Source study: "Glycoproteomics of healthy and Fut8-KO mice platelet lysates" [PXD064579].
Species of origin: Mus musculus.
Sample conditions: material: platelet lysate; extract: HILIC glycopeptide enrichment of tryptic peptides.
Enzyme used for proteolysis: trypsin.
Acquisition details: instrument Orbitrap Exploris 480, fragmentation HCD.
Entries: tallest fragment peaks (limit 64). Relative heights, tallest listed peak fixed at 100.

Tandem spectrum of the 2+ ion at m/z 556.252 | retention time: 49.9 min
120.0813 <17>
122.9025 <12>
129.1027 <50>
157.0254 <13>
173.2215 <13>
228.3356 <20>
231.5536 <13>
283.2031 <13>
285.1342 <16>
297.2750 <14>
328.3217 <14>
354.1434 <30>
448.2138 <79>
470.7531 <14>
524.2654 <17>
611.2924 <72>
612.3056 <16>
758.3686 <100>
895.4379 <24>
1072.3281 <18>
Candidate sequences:
1) SEHFSAMFR [firm, 99%]
Mods: none | Chemical formula: C49H70N14O14S | Calculated mass: 1110.4917 Da | Matched intensity: 63% | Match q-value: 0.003 | Protein: Tubulin beta-1 chain (Tubb1, A2AQ07) | Location: 382-390 | Neutral mass: 1110.489 Da | Termini: one end was not made by the enzyme
Interpreted peaks:
  120.0813 immonium F
  285.1342 int HF
  354.1434 b3
  448.2138 y7 2+
  524.2654 y4
  611.2924 y5
  758.3686 y6
  895.4379 y7